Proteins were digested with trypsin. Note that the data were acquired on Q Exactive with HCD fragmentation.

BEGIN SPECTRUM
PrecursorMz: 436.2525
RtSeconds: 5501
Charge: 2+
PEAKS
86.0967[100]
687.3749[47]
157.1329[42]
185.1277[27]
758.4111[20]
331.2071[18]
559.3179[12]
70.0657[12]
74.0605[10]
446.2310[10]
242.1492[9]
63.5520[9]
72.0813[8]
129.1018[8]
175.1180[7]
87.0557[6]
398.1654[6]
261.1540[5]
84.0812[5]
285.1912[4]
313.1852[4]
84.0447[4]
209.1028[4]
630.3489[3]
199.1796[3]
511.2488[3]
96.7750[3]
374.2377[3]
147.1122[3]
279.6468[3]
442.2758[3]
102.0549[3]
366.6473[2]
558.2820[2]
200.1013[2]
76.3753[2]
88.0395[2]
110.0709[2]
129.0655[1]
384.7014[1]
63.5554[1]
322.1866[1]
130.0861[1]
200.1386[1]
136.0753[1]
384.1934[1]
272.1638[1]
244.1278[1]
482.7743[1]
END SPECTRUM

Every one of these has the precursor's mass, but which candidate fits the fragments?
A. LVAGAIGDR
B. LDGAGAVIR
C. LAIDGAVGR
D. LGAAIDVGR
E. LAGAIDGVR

E
b and y ions that find a matching peak: 2 for A, 2 for B, 5 for C, 8 for D and 10 for E.

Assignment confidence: 0.99
Fragment ions:
Imm-V: 72.0813
Imm-L/I: 86.0967
Imm-D: 88.0395
AG internal: 129.0655
a(2): 157.1329
y(1): 175.1180
b(2): 185.1277
AGA internal: 200.1013
b(3): 242.1492
a(4): 285.1912
b(4): 313.1852
y(3): 331.2071
y(4): 446.2310
y(5): 559.3179
y(6): 630.3489
y(7): 687.3749
y(8): 758.4111